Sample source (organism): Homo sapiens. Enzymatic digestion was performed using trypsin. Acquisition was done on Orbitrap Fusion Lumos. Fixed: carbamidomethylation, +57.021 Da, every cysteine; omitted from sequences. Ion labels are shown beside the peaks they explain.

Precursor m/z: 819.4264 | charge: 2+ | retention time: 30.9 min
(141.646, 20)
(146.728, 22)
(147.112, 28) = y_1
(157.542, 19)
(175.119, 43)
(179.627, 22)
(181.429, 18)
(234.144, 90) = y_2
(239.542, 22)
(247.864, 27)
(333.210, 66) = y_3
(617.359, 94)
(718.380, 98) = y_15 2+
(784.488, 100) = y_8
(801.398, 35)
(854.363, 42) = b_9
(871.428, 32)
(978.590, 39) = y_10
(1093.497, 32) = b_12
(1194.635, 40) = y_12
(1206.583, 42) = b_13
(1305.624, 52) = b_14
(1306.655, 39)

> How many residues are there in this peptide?
17 amino acid residues.

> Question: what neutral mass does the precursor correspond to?
First m/z − 1.00728, then × 2: 1636.838 Da.

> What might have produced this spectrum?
{"TTGPSSEGHPAALVVSK": "99%"}

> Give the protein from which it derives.
Protein FAM234B (FAM234B, A2RU67), residues 563 to 579.

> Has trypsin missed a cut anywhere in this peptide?
No site was missed.

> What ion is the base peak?
m/z 784.488 is labelled y_8, which refers to the last 8 residues (PAALVVSK), charge 1+.